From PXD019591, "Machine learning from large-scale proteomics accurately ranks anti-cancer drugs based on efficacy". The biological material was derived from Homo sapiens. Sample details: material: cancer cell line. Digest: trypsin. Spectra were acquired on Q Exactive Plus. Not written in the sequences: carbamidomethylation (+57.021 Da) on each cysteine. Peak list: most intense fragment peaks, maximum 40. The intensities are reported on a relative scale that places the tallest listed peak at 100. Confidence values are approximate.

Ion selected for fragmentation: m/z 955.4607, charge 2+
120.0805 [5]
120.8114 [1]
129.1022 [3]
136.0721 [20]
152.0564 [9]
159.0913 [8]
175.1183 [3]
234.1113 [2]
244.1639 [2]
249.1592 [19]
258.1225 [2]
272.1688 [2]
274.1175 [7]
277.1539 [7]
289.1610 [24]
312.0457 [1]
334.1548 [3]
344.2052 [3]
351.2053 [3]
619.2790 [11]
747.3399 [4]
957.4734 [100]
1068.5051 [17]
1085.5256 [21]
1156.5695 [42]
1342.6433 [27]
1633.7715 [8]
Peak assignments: imm(F) = 120.0805 | imm(W) = 159.0913 | y1 = 175.1183 | a2 = 249.1592 | int(WA) = 258.1225 | b2 = 277.1539 | y2 = 289.1610 | int(FW) = 334.1548 | y5 = 619.2790 | y6 = 747.3399 | y8 = 957.4734 | y9-NH3 = 1068.5051 | y9 = 1085.5256 | y10 = 1156.5695 | y11 = 1342.6433 | y14 = 1633.7715
First choice: YIGSFWAQPLQNTDNR
ID confidence: almost certain
Runners-up: none
Mods: none | Mass error: -2.6 ppm | Explained intensity: 85% | Cleavages seen: 9 of 15 | Observed mass: 1908.907 Da | Cleavage: one end was not made by the enzyme | Residues whose order the peaks leave open: Y1-I2, G3-F5, P9-L10, N12-D14